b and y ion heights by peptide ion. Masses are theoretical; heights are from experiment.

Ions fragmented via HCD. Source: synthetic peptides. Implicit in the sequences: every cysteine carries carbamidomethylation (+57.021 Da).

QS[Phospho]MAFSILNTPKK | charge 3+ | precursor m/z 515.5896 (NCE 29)
147.113 14 y1
275.208 7 y2
294.179 4 y5²⁺
350.721 20 y6²⁺
372.261 45 y3
407.263 4 y7²⁺
450.779 23 y8²⁺
473.308 23 y4
498.142 11 b4
524.313 31 y9²⁺
559.832 18 y10²⁺
587.351 80 y5
645.210 9 b5
700.435 100 y6
732.242 8 b6
813.519 20 y7
900.551 22 y8

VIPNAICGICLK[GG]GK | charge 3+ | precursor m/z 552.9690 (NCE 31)
147.113 5 y1
204.134 14 y2
213.160 27 b2
310.213 1 b3
360.197 11 y5²⁺
446.272 23 y3
495.293 2 b5
525.265 6 y8²⁺
559.356 16 y4
581.807 2 y9²⁺
617.326 2 y10²⁺
674.347 5 y11²⁺
719.387 55 y5
722.874 100 y12²⁺
779.416 2 y13²⁺
825.429 3 b8
832.471 5 y6
889.492 21 y7
1049.523 37 y8
1162.607 9 y9
1233.644 9 y10
1347.687 2 y11

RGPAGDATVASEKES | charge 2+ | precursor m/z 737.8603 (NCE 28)
235.092 2 y2
363.187 16 y3
413.214 4 b9²⁺
448.733 5 b10²⁺
492.230 5 y4
554.268 9 b6
579.262 7 y5
620.818 7 b13²⁺
625.305 3 b7
650.299 6 y6
685.339 100 b14²⁺
726.353 6 b8
749.368 2 y7
825.421 14 b9
896.458 17 b10
921.452 4 y9
983.490 11 b11
1112.533 31 b12
1240.628 3 b13

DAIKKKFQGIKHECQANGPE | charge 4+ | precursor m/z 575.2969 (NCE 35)
148.060 21 y1
187.071 16 b2
245.113 100 y2
300.155 6 b3
302.135 20 y3
342.724 2 b6²⁺
416.258 3 b7²⁺
480.287 4 b8²⁺
508.628 3 b13³⁺
508.798 3 b9²⁺
561.971 10 b14³⁺
565.340 8 b10²⁺
604.658 22 b15³⁺
628.337 26 b16³⁺
666.351 13 b17³⁺
667.011 8 y17³⁺
684.440 1 b6
685.358 28 b18³⁺
697.917 1 b12²⁺
728.385 2 y19³⁺
762.438 4 b13²⁺
831.509 1 b7
842.454 4 b14²⁺
906.483 2 b15²⁺
942.001 2 b16²⁺

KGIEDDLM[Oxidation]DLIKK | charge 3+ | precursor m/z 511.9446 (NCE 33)
147.113 32 y1
186.124 3 b2
251.192 7 y4²⁺
275.208 49 y2
299.208 9 b3
308.705 6 y5²⁺
329.656 3 b6²⁺
382.223 21 y6²⁺
386.198 2 b7²⁺
388.292 27 y3
428.250 11 b4
438.765 23 y7²⁺
459.715 6 b8²⁺
496.278 6 y8²⁺
501.376 24 y4
517.229 4 b9²⁺
543.277 17 b5
553.792 6 y9²⁺
616.403 64 y5
618.313 10 y10²⁺
658.304 100 b6
674.855 3 y11²⁺
694.361 2 b12²⁺
703.366 22 y12²⁺
763.438 34 y6
771.388 51 b7
876.522 3 y7
918.424 1 b8
991.549 2 y8
1033.451 10 b9
1106.576 4 y9
1146.535 3 b10
1235.619 3 y10
1259.619 2 b11

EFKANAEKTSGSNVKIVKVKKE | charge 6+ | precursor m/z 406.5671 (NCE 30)
148.060 41 y1
211.143 5 y5³⁺
252.163 30 y4²⁺
276.155 100 y2
316.211 16 y5²⁺
324.559 5 y8³⁺
357.581 7 y9³⁺
365.745 18 y6²⁺
395.596 11 y10³⁺
404.250 84 y3
422.287 62 y7²⁺
424.606 44 y11³⁺
443.614 67 y12³⁺
472.624 66 y13³⁺
486.334 85 y8²⁺
503.319 72 y4
506.307 38 y14³⁺
535.868 44 y9²⁺
549.005 36 y15³⁺
592.890 38 y10²⁺
615.698 10 y17³⁺
631.414 66 y5
636.406 33 y11²⁺
664.917 77 y12²⁺
708.433 61 y13²⁺
730.482 51 y6
758.956 26 y14²⁺
843.566 33 y7
971.661 13 y8
1070.730 5 y9

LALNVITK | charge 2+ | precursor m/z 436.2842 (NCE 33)
147.113 25 y1
185.128 56 b2
248.160 53 y2
298.213 1 b3
344.224 2 y6²⁺
361.245 44 y3
460.313 22 y4
511.324 10 b5
574.356 45 y5
687.440 100 y6
758.477 86 y7